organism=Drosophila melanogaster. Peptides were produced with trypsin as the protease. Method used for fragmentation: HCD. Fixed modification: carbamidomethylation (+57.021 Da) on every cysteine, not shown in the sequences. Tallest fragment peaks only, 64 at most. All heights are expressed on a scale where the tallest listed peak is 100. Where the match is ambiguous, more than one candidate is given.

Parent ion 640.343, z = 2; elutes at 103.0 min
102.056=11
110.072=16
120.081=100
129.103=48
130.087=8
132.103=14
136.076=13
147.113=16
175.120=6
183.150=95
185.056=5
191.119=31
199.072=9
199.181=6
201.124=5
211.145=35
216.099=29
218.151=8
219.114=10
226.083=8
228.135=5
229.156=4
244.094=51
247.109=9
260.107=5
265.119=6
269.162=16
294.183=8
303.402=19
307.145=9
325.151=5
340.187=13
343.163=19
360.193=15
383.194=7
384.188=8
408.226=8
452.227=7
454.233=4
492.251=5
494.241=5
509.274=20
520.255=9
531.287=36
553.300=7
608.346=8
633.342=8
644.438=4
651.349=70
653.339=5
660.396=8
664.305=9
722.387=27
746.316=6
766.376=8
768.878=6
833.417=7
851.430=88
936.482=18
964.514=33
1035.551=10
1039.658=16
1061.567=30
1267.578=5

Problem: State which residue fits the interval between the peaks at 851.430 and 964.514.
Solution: A residue mass of 113.084, that of leucine or isoleucine (L/I), matches the observed gap of 113.084.

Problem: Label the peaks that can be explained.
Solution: [(102.056, "immonium E"), (120.081, "immonium F"), (129.103, "y1-H2O"), (130.087, "y1-NH3"), (147.113, "y1"), (191.119, "a2"), (219.114, "b2"), (294.183, "y2"), (325.151, "ENV-H2O internal"), (340.187, "PIE internal"), (343.163, "ENV internal"), (408.226, "y3"), (454.233, "PIEN internal"), (492.251, "y4-NH3"), (509.274, "y4"), (531.287, "y9++"), (553.300, "PIENV internal"), (608.346, "y5"), (722.387, "y6"), (833.417, "y7-H2O"), (851.430, "y7"), (964.514, "y8"), (1061.567, "y9")]

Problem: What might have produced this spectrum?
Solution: FAPIENVTNFK
Assignment confidence: 99%
Competing matches: none